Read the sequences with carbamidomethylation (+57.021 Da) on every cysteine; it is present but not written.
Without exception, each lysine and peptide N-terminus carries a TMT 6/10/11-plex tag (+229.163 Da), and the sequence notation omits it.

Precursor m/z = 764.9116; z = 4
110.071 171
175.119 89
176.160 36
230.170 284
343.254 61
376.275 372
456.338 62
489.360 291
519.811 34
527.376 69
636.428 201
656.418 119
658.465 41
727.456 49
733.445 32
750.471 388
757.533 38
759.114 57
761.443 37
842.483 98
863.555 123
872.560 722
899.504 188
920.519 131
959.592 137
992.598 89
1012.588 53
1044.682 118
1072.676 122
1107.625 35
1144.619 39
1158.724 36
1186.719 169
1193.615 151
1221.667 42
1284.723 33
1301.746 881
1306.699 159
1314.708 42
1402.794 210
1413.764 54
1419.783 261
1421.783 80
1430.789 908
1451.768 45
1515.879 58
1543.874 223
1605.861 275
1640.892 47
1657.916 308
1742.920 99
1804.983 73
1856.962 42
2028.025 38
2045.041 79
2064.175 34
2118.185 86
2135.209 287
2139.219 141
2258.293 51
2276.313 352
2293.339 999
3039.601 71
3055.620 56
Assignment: ILAEADGLSTNHWLIGTDKCVER (0.99)
Theoretical neutral mass: 3055.6167 Da | Precursor mass error: +0.2 ppm | Matched intensity: 24% | Backbone bonds with an ion: 16 of 22 | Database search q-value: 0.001 | From protein: N-acetyl-D-glucosamine kinase (NAGK, Q9UJ70) | Protein positions: 26-48 | Taxon: Homo sapiens | Precursor neutral mass: 3055.617 Da | Stretches of unproven order: S9-T10, G16-D18, K19-E22
Identified fragments:
110.071 171 imm. H
175.119 89 y1
176.160 36 ?
230.170 284 cleaved tag
343.254 61 b1
376.275 372 ?
456.338 62 b2
489.360 291 ?
519.811 34 ?
527.376 69 b3
636.428 201 ?
656.418 119 b4
658.465 41 ?
727.456 49 b5
733.445 32 ?
750.471 388 ?
757.533 38 ?
759.114 57 ?
761.443 37 ?
842.483 98 b6
863.555 123 ?
872.560 722 ?
899.504 188 b7
920.519 131 y5
959.592 137 ?
992.598 89 ?
1012.588 53 b8
1044.682 118 ?
1072.676 122 ?
1107.625 35 ?
1144.619 39 ?
1158.724 36 ?
1186.719 169 ?
1193.615 151 y8
1221.667 42 ?
1284.723 33 ?
1301.746 881 ?
1306.699 159 y9
1314.708 42 b11
1402.794 210 ?
1413.764 54 ?
1419.783 261 y10
1421.783 80 ?
1430.789 908 ?
1451.768 45 b12
1515.879 58 ?
1543.874 223 ?
1605.861 275 y11
1640.892 47 ?
1657.916 308 ?
1742.920 99 y12
1804.983 73 ?
1856.962 42 y13
2028.025 38 y15-NH3
2045.041 79 y15
2064.175 34 ?
2118.185 86 ?
2135.209 287 ?
2139.219 141 ?
2258.293 51 ?
2276.313 352 ?
2293.339 999 ?
3039.601 71 ?
3055.620 56 ?

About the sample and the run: Species: Homo sapiens. Sample details: material: esophageal biopsy; multiplexed: Barrett's esophagus, paired adjacent normal and non-Barrett's control biopsies. Peptides were produced with trypsin as the protease. These spectra were measured on Q Exactive HF-X. Processing: isotope clusters collapsed and converted to charge 1; other peaks left as measured.